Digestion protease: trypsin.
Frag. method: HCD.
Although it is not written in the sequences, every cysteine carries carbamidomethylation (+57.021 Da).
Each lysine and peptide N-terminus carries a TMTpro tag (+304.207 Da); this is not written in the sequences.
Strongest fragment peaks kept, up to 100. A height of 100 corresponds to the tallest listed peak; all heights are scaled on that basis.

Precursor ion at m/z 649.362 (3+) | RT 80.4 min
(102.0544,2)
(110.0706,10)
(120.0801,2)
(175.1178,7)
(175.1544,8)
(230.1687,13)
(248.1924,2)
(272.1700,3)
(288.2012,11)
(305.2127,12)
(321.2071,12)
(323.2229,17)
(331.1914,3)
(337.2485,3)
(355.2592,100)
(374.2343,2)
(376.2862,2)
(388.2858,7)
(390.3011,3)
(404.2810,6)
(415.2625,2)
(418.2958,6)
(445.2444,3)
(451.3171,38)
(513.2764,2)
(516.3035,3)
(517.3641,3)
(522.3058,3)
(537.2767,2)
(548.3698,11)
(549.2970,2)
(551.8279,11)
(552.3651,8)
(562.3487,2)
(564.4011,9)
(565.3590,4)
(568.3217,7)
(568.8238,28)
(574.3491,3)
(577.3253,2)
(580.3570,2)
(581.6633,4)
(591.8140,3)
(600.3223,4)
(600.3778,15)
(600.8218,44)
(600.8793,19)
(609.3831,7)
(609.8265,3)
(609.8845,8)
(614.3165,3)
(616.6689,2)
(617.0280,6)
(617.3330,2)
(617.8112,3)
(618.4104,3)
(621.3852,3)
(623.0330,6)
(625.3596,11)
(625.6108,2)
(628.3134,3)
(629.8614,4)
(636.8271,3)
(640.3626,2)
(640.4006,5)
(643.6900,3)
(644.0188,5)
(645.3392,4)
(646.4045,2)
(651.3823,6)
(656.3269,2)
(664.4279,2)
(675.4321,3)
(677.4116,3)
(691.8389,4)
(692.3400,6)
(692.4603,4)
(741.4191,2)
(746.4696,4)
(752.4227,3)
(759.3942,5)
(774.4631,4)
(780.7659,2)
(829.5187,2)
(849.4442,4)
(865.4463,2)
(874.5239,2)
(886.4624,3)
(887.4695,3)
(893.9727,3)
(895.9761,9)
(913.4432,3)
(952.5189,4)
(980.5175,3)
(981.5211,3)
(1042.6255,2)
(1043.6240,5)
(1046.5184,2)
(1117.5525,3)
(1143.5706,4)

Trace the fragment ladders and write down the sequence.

The neutral mass calculated from the precursor m/z 649.362 and charge 3+ is 1945.064 Da.

y series, C-terminal residue first, counted from water plus a proton (19.018):
y1 451.3171: +432.2993 = K(+304.21)
y2 564.4011: +113.0840 = L/I
y3 692.4603: +128.0592 = Q
y4 829.5187: +137.0584 = H
The gap from the last y ion to the whole peptide (MH+) is 1116.55, which corresponds to an unassigned stretch

b series read N-terminus first; origin at a proton (1.007):
b1 404.2810: +403.2737 = V with the terminal +304.21
b2 517.3641: +113.0831 = L/I
b3 618.4104: +101.0463 = T
b4 746.4696: +128.0592 = Q
b5 874.5239: +128.0543 = Q
b6 1117.5525: +243.0286 = Y(+79.97)

The spectrum is assigned to VLTQQY[Phospho]HQLK, calculated mass 1945.068 Da. The ladders do not distinguish L from I.

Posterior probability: 0.99
Annotated peaks: immonium H at 110.0706, intact tag at 305.2127, a1 at 376.2862, b1 at 404.2810, y4^2+ at 415.2625, y1 at 451.3171, b2 at 517.3641, y2 at 564.4011, b3 at 618.4104, precursor-17^3+ at 643.6900, precursor-17^3+ isotope at 644.0188, y7-17^2+ at 656.3269, y3-17 at 675.4321, b8^2+ at 691.8389, b8^2+ isotope at 692.3400, y3 at 692.4603, b4 at 746.4696, y4 at 829.5187, b5 at 874.5239, b6 at 1117.5525